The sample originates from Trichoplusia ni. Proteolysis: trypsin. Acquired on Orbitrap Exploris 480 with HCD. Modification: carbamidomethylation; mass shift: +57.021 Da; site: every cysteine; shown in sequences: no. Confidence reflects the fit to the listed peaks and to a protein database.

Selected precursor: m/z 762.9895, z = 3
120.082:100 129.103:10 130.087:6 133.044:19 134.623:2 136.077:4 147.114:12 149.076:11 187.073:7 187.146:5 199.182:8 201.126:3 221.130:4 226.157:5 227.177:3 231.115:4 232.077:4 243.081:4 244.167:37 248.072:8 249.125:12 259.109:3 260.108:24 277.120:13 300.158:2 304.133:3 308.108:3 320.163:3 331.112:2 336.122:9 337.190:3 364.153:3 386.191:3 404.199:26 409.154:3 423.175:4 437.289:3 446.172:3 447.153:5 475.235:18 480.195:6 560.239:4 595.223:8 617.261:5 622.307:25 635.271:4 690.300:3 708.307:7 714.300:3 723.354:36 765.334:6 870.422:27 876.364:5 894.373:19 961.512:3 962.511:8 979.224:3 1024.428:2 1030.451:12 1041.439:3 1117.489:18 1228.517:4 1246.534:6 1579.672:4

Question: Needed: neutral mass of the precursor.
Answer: The neutral mass is 2285.947 Da, from (m/z − 1.00728) × 3.

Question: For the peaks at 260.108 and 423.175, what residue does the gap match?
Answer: It works out to 163.067, which fits tyrosine (Y) (residue mass 163.063).

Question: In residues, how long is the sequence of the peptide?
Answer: 19 amino acid residues.

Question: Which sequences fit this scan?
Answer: MQYGDLGEFESCFTFACPK (confidence 99%)

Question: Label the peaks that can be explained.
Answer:
imm(F) 120.082
y1-H2O 129.103
y1-NH3 130.087
imm(C(cam)) 133.044
imm(Y) 136.077
y1 147.114
int. GE 187.073
int. FT-CO 221.130
y2-H2O 226.157
int. FT-H2O 231.115
int. AC 232.077
b2-NH3 243.081
y2 244.167
int. SC 248.072
int. FT 249.125
int. EF-H2O 259.109
b2 260.108
int. EF 277.120
int. LGE 300.158
int. CF 308.108
int. TFA 320.163
int. YGD 336.122
int. FES 364.153
y3-H2O 386.191
y3 404.199
int. CFT 409.154
b3 423.175
y4 475.235
b4 480.195
b5 595.223
y5 622.307
b6-H2O 690.300
b6 708.307
y6 723.354
b7 765.334
y7 870.422
b8-H2O 876.364
b8 894.373
y8 1030.451
b9 1041.439
y9 1117.489
y10-H2O 1228.517
y10 1246.534
y13 1579.672

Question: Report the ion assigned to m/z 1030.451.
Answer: Peak at m/z 1030.451, assigned y8: the last 8 residues (CFTFACPK), charge 1+.

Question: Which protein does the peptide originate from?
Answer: Eukaryotic translation initiation factor 3 subunit L (LOC113496841, A0A7E5VUJ5), residues 373 to 391.

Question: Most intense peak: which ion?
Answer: The peak at m/z 120.082 comes from imm(F), that is, the immonium ion of phenylalanine.